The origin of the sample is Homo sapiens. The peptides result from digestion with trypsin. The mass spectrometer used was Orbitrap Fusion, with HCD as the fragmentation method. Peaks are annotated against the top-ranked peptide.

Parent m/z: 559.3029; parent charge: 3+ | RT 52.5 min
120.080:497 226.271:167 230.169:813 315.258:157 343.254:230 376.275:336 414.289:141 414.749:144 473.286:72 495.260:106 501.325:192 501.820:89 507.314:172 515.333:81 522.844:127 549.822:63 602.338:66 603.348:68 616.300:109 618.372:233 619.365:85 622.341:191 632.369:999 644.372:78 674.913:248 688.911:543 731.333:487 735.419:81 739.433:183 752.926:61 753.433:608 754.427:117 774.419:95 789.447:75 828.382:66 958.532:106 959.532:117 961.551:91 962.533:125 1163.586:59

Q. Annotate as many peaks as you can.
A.
ion	m/z
y1 +K[+229.1629]	376.275
y2 +M	507.314
y3 +D	622.341
y4 +L	735.419
y6^2 +PL	473.286
b5	731.333
b6 +P	828.382
whole tag	230.169

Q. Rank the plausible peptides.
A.
  [+229.1629]-GDVDDPLLDMK[+229.1629]	99%

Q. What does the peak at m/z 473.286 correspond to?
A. The peak at m/z 473.286 comes from y6^2, that is, the last 6 residues (PLLDMK), charge 2+.

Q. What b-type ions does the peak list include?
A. b5 and b6.

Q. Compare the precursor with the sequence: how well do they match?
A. m/z (calc) = 559.3041; error = -2.1 ppm.